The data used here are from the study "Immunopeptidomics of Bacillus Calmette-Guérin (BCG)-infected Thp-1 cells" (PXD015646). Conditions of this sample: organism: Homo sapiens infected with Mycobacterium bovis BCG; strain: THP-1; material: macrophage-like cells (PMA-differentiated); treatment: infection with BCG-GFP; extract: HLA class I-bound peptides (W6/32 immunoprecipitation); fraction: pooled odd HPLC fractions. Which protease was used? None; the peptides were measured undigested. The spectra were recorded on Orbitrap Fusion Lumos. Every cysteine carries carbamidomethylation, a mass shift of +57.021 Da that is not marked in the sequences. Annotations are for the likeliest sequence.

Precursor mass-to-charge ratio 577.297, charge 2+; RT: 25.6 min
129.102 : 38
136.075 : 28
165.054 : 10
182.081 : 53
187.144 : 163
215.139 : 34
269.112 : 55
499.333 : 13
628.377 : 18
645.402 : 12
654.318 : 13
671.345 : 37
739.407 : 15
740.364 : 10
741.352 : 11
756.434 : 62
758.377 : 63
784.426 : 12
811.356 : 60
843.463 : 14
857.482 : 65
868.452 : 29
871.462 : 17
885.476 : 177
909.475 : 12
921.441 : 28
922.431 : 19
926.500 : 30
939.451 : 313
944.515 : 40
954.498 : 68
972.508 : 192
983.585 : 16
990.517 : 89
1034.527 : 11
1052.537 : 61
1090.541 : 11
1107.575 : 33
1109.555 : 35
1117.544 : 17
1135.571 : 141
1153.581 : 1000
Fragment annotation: 1153.581 (p), 939.451 (y7), 972.508 (b8), 885.476 (b7), 187.144 (a2), 954.498 (b8-H2O), 857.482 (a7), 756.434 (b6), 1052.537 (y8), 811.356 (y6), 269.112 (y2), 182.081 (y1), 944.515 (a8), 215.139 (b2), 868.452 (b7-NH3), 921.441 (y7-H2O), 136.075 (imm. Y), 922.431 (y7-NH3), 628.377 (b5), 739.407 (b6-NH3), 499.333 (b4), 1034.527 (y8-H2O)
Putative peptide: TLKREQESY - very high
Mods: none
Molecular formula: C49H80N14O18
Intensity explained: 80%
Cleavages seen: 8 of 8
Precursor neutral mass: 1152.579 Da
Stretches of unproven order: none